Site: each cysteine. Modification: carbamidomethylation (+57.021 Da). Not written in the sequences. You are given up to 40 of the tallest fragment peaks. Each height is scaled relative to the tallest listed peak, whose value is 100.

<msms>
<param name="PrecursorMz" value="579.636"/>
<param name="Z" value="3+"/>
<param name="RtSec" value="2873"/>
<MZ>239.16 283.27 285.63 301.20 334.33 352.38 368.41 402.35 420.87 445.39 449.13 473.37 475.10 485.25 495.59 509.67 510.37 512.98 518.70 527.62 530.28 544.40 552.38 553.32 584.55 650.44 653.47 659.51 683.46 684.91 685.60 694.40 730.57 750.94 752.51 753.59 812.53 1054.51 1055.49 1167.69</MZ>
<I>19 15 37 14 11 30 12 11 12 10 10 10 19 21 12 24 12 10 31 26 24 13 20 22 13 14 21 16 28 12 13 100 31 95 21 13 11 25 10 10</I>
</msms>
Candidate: DNAHLVSSTELPANLR
Confidence in the match: highly likely, 90%
Other candidates: nothing close
Mods: none
Calculated monoisotopic mass: 1735.8853 Da
Share of listed intensity explained: 38%
Observed mass: 1735.886 Da
Ions assigned: {"283.27": "b3-H2O", "285.63": "y5(2+)", "301.20": "b3", "402.35": "y3", "473.37": "y4", "518.70": "b10-H2O(2+)", "527.62": "b10(2+)", "544.40": "y10(2+)", "552.38": "y5-H2O", "553.32": "y5-NH3", "584.55": "b11(2+)", "650.44": "b6 or y12(2+)", "659.51": "b13-H2O(2+)", "683.46": "y6", "812.53": "y7", "1054.51": "b10", "1055.49": "b10 iso1", "1167.69": "b11"}

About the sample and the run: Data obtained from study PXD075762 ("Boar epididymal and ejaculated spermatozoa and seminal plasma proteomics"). Source organism: Sus scrofa domesticus. Sample details: strain: Pietrain; material: ejaculated spermatozoa; health: mature fertile; fraction: gel band 17; extract: SDS extraction, SDS-PAGE in-gel tryptic digest. The protein sample was treated with trypsin for digestion. The instrument in this experiment was LTQ Orbitrap Velos; ions were fragmented by CID. Fragments were measured at unit resolution, so match them within 0.5 m/z.